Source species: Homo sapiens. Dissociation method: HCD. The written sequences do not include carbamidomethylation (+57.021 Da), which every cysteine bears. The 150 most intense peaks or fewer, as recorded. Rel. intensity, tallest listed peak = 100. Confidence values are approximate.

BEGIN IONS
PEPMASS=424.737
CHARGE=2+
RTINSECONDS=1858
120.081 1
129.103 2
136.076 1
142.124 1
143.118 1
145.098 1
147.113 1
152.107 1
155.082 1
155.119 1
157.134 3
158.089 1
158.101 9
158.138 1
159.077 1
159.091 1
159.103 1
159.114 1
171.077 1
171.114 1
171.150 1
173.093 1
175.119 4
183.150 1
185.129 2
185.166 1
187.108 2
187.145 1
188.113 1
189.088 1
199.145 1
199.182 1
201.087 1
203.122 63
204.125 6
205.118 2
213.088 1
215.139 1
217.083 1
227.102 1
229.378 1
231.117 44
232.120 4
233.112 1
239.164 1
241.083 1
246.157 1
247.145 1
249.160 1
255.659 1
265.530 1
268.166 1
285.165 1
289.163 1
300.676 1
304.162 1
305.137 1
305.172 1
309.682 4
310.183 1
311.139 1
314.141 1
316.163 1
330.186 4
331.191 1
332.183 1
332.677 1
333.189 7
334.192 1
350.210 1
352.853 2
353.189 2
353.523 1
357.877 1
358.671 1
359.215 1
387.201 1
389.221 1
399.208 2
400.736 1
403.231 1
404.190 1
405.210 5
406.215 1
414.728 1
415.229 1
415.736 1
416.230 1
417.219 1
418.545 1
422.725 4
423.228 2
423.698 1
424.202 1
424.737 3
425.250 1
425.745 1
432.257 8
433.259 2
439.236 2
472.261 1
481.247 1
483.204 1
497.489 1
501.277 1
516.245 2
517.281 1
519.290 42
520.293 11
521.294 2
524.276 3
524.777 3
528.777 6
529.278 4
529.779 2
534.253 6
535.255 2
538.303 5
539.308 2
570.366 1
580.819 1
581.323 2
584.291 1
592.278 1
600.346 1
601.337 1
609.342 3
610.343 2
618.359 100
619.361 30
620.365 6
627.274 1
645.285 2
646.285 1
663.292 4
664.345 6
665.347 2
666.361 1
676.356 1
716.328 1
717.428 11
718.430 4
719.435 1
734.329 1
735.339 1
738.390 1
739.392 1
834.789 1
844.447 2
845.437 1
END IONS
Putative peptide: MVVSVSAR [0.99]
Mods: none
Monoisotopic mass: 847.4586 Da
Cleavages seen: 7 of 7
Source protein: Protocadherin beta-7 (PCDHB7, Q9Y5E2)
Residues: 260-267
Organism: Homo sapiens
Observed mass: 847.459 Da
Stretches of unproven order: none
Fragment annotation: y6+ 618.36, a2+ 203.12, b2+ 231.12, y5+ 519.29, y6+ isotope 619.36, y5+ isotope 520.29, y7+ 717.43, y4+ 432.26, y3+ 333.19, y6+ 2nd isotope 620.37, a2+ isotope 204.13, b2+ isotope 232.12, b3+ 330.19, y6++ 309.68, y7+ isotope 718.43, y1+ 175.12, p++ 424.74, y4+ isotope 433.26, internal VS 187.11, y5+ 2nd isotope 521.29, b4-H2O+ 399.21, y6++ isotope 310.18, b4+ 417.22, y6-H2O+ 600.35, internal VV 199.15, y6-NH3+ 601.34, y2+ 246.16, y4-NH3+ 415.23, y7+ 2nd isotope 719.44, p-H2O++ 415.74, y6-H2O++ 300.68, y3+ isotope 334.19, internal VV-CO 171.15, y7-H2O++ 350.21, a4+ 389.22, y3-NH3+ 316.16, b3+ isotope 331.19, y4-NH3+ isotope 416.23, internal VS-CO 159.11, y5-H2O+ 501.28, y7++ 359.22, internal SA 159.08, internal VS isotope 188.11